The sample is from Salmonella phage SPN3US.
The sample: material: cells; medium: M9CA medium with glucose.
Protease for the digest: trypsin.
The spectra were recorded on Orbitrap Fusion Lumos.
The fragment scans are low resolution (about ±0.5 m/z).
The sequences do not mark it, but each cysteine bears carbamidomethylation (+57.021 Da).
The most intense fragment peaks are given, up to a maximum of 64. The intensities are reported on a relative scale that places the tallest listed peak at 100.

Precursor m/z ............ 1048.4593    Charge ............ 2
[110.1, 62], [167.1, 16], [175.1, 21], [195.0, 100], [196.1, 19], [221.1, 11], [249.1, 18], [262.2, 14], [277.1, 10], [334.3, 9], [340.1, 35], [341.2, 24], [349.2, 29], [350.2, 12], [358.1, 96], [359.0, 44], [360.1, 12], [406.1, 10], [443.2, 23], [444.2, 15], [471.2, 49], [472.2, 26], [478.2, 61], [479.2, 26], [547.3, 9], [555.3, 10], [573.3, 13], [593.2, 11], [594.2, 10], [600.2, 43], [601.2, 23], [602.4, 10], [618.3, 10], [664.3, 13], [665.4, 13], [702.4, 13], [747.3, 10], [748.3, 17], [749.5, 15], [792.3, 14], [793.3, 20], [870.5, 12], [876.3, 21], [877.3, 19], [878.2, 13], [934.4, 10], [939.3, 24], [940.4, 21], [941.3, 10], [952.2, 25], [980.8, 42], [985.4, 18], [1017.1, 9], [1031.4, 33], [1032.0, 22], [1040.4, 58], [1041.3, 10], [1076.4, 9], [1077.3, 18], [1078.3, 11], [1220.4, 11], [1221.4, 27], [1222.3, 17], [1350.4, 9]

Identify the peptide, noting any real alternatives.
{"HGYIEFEGSHFQADESSR": 0.99}

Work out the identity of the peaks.
175.1  y1
262.2  y2
349.2  y3
478.2  y4
593.2  y5
664.3  y6
792.3  y7
939.3  y8
1076.4  y9
1220.4  y11
195.0  b2
358.1  b3
471.2  b4
600.2  b5
747.3  b6
876.3  b7
340.1  b3-H2O
167.1  a2
443.2  a4
1040.4  precursor-NH3++
479.2  y4 13C

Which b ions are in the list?
b2, b3, b4, b5, b6 and b7.